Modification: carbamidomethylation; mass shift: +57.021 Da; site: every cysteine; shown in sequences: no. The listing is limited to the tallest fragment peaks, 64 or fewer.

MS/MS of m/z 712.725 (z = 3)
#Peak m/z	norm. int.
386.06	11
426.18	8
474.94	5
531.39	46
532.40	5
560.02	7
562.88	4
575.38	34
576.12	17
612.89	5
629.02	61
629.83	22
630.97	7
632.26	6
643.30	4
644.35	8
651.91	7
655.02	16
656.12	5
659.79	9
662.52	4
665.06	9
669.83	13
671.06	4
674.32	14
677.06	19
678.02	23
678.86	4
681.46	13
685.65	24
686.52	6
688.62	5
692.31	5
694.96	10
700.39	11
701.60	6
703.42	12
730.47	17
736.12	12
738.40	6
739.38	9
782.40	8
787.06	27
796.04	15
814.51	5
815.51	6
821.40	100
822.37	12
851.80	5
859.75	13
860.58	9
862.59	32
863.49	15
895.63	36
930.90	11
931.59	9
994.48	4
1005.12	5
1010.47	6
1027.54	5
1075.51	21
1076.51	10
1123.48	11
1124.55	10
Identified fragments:
ion	m/z
y8^2+	474.94
y9^2+ or y14^3+	531.39
y10^2+	560.02
b13^2+	643.30
y12^2+	674.32
y13^2+	730.47
y14^2+	796.04
y16^2+	895.63
b11	1075.51
b11 isotope	1076.51
Peptide matches:
1. GAFAAQMIDLGLPHIVQNLK (0.99)
Molecular formula: C97H158N26O26S
Matched intensity: 20%
Bonds covered: 8 of 19
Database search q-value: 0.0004
Order not shown by the fragments: G1-A4, A5-Q6, D9-L10, H14-K20

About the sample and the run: Protease used: trypsin. Peptide fragmentation: CID. Low-resolution MS/MS; allow 0.5 m/z on fragment masses.